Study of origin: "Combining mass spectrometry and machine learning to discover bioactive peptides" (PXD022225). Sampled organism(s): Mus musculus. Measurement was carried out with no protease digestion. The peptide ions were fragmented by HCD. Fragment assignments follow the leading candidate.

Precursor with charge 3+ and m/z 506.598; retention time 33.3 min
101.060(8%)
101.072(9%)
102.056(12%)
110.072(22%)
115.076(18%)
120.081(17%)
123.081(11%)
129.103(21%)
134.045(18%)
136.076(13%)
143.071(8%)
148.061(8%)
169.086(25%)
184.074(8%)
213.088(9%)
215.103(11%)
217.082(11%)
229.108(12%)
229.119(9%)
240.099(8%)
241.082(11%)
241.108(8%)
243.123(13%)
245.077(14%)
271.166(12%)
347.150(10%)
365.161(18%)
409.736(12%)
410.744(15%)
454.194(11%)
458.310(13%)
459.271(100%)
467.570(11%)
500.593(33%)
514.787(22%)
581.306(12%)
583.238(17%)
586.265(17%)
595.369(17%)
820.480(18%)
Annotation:
- y8++, 459.271
- p-H2O+++, 500.593
- Imm-H, 110.072
- y9-H2O++, 514.787
- y7, 820.480
- y5, 595.369
- b5-H2O, 583.238
- y7++, 410.744
- int. DE, 245.077
- y4, 458.310
- Imm-E, 102.056
- y10++, 581.306
- b2-NH3, 241.082
- int. DE-CO, 217.082
- b4-H2O, 454.194
- int. VD, 215.103
- a1, 101.072
- int. EV, 229.119
- b2-H2O, 240.099
Peptide call: QEVDEPPQHALRV
Chance of being right: 90%
Other possibilities: none close
PTMs: none
Formula: C65H104N20O22
Calculated mass: 1516.7634 Da
Backbone bonds with an ion: 5 of 12
From protein: Phosphatidylethanolamine-binding protein 1 (Pebp1, P70296)
Location: 15-27
Protein's organism: Mus musculus
Residues the ladder does not order: Q1-V3, D4-E5, P7-Q8, A10-V13